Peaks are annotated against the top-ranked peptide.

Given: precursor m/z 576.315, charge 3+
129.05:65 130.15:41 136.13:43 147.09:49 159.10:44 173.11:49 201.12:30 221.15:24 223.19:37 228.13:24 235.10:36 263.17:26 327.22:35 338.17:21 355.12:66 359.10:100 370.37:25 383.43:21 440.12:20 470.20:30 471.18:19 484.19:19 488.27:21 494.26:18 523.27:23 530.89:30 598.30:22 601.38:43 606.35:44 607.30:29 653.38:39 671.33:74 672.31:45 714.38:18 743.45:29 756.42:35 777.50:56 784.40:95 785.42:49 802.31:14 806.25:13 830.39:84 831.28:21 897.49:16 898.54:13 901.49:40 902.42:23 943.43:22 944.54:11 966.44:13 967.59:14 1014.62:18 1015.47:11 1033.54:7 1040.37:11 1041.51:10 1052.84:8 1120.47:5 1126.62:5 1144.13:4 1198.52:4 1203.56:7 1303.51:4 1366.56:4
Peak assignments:
m/z 147.09: y1
m/z 359.10: y3
m/z 488.27: y4
m/z 601.38: y5
m/z 743.45: y7
m/z 830.39: y8
m/z 943.43: y9
m/z 671.33: b6
m/z 784.40: b7
m/z 897.49: b8
m/z 1126.62: b11
m/z 470.20: y4-H2O
m/z 966.44: b9-H2O
m/z 228.13: a2
m/z 756.42: a7
m/z 129.05: y1-H2O or b2++
m/z 484.19: b9-NH3++ or b9-H2O++
m/z 785.42: b7 isotope
m/z 831.28: y8 isotope
m/z 944.54: y9 isotope
Best candidate: VREAQSLISAAIEPDK
P(correct): 0.99
Modified residues: none | Elemental formula: C74H127N21O26 | Calculated mass: 1725.9261 Da | Share of listed intensity explained: 43%

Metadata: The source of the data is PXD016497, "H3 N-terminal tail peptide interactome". Biological source: Xenopus laevis. The sample: material: egg extract; extract: biotinylated H3.3 N-terminal tail peptide pull-down, streptavidin beads. Cleavage enzyme: trypsin. Measured on Orbitrap Fusion (HCD). Fragments were measured at unit resolution, so match them within 0.5 m/z.